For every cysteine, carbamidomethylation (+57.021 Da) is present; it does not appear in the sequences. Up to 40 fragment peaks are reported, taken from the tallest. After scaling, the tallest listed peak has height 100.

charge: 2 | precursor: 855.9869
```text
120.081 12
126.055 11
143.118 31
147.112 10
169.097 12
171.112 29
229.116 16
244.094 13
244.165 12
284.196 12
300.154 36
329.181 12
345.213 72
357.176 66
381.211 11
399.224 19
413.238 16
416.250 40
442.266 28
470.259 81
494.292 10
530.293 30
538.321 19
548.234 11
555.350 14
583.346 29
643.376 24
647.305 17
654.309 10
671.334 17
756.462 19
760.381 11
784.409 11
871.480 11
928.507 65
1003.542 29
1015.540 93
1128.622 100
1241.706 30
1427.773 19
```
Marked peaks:
* 147.112 = y1 +K
* 345.213 = y3 +PT
* 416.250 = y4 +A
* 530.293 = y5 +N
* 643.376 = y6 +L
* 756.462 = y7 +I
* 871.480 = y8 +D
* 928.507 = y9 +G
* 1015.540 = y10 +S
* 1128.622 = y11 +L
* 1241.706 = y12 +I
* 1427.773 = y14 +DA
* 171.112 = b2 +GI
* 284.196 = b3 +I
* 399.224 = b4 +D
* 470.259 = b5 +A
* 583.346 = b6 +I
* 381.211 = b4-H2O
* 143.118 = a2
* 442.266 = a5
* 555.350 = a6
* 169.097 = internal-AP
* 229.116 = internal-ID
* 300.154 = internal-IDA
* 413.238 = internal-IIDA
First choice: GIIDAILSGDILNAPTK
How sure: 99%
Formula: C76H131N19O25 | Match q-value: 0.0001

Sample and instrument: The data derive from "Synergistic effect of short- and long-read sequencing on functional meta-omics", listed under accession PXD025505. Proteins were digested with trypsin. The data come from Q Exactive HF.